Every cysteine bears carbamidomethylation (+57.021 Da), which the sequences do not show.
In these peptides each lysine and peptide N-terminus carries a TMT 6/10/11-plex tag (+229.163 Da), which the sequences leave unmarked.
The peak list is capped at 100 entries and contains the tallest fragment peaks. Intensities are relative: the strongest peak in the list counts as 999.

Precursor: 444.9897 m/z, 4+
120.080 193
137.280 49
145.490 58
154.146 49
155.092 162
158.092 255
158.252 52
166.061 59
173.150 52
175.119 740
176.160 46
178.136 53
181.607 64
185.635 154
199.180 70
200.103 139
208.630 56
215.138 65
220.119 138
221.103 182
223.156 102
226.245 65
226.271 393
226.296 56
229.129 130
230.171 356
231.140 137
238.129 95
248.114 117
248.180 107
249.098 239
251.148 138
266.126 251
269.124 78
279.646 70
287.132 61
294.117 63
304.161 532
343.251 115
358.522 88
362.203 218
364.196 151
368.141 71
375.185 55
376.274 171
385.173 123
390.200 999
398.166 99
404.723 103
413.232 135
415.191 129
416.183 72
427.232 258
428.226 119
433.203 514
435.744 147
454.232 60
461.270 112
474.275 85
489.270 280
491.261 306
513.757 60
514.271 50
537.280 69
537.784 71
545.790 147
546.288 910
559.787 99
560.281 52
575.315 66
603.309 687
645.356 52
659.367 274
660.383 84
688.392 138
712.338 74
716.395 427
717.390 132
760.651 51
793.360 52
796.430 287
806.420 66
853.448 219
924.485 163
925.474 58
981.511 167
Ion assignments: 175.12 is y(1); 304.16 is y(2); 433.20 is y(3); 546.29 is y(4); 659.37 is y(5); 796.43 is y(6); 924.49 is y(7); 390.20 is b(1); 489.27 is b(2); 603.31 is b(3); 716.40 is b(4); 853.45 is b(5); 427.23 is b(5)++; 981.51 is b(6); 491.26 is b(6)++; 559.79 is b(7)++; 158.09 is y(1)-NH3; 287.13 is y(2)-NH3; 415.19 is y(3)-H2O; 416.18 is y(3)-NH3; 454.23 is y(7)-NH3++; 362.20 is a(1); 461.27 is a(2); 575.32 is a(3); 223.16 is int IH-CO; 238.13 is int HQ-CO; 251.15 is int IH; 266.13 is int HQ; 230.17 is cleaved tag
Proposed peptide: CVNIHQHLLEER (99%)
Mods: only the fixed ones
Chemical formula: C73[13C]4H126N23[15N]O22S
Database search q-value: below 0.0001
Neutral mass: 1775.930 Da
Stretches of unproven order: none

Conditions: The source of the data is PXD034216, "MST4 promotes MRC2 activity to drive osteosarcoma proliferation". The origin of the sample is Homo sapiens. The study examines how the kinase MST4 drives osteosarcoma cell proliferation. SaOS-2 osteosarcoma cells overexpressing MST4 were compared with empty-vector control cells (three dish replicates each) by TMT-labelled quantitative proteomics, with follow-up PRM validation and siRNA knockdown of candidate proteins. Conditions of this sample: strain: SaOS-2; material: osteosarcoma cells; tmt mix: MST4 overexpression and empty vector control, three replicates each. Digested with trypsin. The spectra come from Orbitrap Fusion, and fragmentation was by HCD.